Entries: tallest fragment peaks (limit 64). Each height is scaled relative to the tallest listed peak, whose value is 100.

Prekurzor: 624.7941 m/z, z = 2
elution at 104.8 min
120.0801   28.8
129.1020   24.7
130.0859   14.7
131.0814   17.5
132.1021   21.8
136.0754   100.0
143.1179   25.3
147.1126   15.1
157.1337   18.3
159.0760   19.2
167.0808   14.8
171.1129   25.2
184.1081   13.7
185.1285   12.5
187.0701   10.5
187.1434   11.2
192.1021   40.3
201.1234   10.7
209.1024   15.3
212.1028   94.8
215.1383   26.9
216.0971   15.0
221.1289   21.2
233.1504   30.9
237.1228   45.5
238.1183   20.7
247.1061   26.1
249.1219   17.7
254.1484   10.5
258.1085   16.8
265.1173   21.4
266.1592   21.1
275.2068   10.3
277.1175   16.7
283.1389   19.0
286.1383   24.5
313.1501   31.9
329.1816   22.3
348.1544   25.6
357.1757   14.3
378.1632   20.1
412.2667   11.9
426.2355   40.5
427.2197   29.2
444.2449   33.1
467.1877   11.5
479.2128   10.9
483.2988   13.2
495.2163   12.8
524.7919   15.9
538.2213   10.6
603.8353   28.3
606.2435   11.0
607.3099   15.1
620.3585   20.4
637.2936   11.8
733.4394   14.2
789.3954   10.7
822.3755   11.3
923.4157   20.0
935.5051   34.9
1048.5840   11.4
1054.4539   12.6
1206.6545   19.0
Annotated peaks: 120.0801 -> Imm-F, 132.1021 -> y1, 136.0754 -> Imm-Y, 215.1383 -> y2-H2O, 233.1504 -> y2, 237.1228 -> a2, 247.1061 -> b2-H2O, 265.1173 -> b2, 313.1501 -> internal PNT, 329.1816 -> y3-H2O, 348.1544 -> b3-H2O, 378.1632 -> internal TFE, 426.2355 -> y4-H2O, 427.2197 -> y4-NH3, 444.2449 -> y4, 479.2128 -> internal TTFE, 607.3099 -> y5
What it could be:
- YTTFEYPNTI (99%)
PTMs: none | Calculated monoisotopic mass: 1247.5710 Da | Error: +2.1 ppm | Intensity explained: 38% | Cleavages seen: 5 of 9 | Order not shown by the fragments: Y1-T2, T3-E5, P7-N8

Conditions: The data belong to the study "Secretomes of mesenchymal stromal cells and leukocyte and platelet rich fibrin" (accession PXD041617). Sample origin: Homo sapiens. Sample details: material: L-PRF conditioned medium; extract: conditioned medium, 3 kDa ultrafiltration. Protein cleavage by trypsin. Instrument used: LTQ Orbitrap Elite. Fragmentation used: HCD.